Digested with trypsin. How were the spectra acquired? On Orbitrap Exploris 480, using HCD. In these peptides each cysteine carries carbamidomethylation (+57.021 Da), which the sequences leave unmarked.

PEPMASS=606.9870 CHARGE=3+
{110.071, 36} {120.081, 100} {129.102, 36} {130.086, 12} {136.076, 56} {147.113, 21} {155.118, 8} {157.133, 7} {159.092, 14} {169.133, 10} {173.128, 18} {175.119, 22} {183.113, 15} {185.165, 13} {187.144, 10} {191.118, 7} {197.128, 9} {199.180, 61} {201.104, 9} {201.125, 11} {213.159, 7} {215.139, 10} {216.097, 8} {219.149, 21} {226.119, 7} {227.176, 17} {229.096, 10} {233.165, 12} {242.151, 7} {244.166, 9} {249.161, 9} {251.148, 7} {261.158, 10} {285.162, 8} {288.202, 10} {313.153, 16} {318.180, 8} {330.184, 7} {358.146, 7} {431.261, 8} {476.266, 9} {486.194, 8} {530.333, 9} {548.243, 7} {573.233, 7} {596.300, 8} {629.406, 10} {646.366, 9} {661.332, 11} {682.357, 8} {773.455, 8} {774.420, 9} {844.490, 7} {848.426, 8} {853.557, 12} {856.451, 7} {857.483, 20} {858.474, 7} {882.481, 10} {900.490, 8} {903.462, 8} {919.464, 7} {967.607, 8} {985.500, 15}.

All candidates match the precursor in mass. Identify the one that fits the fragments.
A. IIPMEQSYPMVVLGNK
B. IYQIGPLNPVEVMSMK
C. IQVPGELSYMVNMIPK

Choice A, IIPMEQSYPMVVLGNK. The counts of b and y ions that match are 8 for A, 1 for B and 3 for C.

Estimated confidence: secure
Peaks accounted for: 147.113 [y1], 261.158 [y2], 318.180 [y3], 431.261 [y4], 530.333 [y5], 629.406 [y6], 857.483 [y8], 227.176 [b2], 129.102 [y1-H2O], 130.086 [y1-NH3], 199.180 [a2], 330.184 [int(MVV)], 358.146 [int(PME)], 573.233 [int(PMEQS)], 136.076 [imm(Y)]
Apparently also in the isolation window: RFDEILEASDGIMVAR, 3+, precursor 607.97. Ions: 175.119 [y1], 476.266 [y4], 661.332 [b5], 774.420 [b6], 903.462 [b7], 919.464 [y9]